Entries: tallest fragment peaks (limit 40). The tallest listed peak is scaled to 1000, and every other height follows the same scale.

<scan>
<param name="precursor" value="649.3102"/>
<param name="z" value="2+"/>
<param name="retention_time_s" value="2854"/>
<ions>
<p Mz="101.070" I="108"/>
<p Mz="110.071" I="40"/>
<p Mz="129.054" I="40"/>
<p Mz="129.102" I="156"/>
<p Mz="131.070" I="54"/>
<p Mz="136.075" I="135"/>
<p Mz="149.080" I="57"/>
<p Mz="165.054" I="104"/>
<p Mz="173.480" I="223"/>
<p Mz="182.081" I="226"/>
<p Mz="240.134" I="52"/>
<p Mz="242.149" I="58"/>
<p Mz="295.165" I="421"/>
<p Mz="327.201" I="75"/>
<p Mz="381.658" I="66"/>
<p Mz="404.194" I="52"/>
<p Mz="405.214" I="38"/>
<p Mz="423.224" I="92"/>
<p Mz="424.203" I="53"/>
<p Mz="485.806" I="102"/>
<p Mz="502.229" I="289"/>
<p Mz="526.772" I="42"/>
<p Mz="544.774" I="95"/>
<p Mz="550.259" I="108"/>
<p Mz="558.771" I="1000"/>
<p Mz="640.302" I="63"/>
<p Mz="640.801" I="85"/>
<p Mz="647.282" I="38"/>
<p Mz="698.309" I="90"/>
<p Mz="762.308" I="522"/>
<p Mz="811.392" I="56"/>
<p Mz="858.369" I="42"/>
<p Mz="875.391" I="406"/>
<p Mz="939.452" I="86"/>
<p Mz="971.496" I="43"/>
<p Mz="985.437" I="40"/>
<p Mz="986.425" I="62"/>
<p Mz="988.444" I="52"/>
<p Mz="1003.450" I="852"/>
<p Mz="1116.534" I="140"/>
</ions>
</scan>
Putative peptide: KQM[Oxidation]ENDIQLY
Match confidence: confident
Precursor mass error: +3.0 ppm; Bonds covered: 6 of 9; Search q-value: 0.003; Protein: Centromere-associated protein E (CENPE, Q02224); Precursor neutral mass: 1296.606 Da
Peak identities: 101.070 = imm(Q); 136.075 = imm(Y); 182.081 = y1; 240.134 = b2-NH3; 242.149 = int. IQ; 295.165 = y2; 381.658 = b6 2+; 404.194 = b3; 405.214 = y3-H2O; 423.224 = y3; 502.229 = b8 2+; 550.259 = b9-NH3 2+; 558.771 = b9 2+; 640.302 = precursor-H2O 2+; 640.801 = precursor-NH3 2+; 647.282 = b5; 698.309 = b6-CH4SO; 762.308 = b6; 811.392 = b7-CH4SO; 858.369 = b7-NH3; 875.391 = b7; 939.452 = b8-CH4SO; 985.437 = b8-H2O; 986.425 = b8-NH3; 1003.450 = b8; 1116.534 = b9

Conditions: Species sampled: Homo sapiens. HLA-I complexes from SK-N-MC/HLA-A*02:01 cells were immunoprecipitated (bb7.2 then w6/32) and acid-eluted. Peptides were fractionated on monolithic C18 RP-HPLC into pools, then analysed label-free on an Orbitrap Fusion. Experimental condition: run type: fraction series; strain: SK-N-MC expressing HLA-A*02:01; material: cells; health: Ewing sarcoma; treatment: interferon gamma; dose: 100 IU/mL; time: 24 h; extract: HLA class I peptides (bb7.2 immunoprecipitation); fraction: 8. No protease was added before measurement. MS instrument: Orbitrap Fusion | fragmentation: HCD.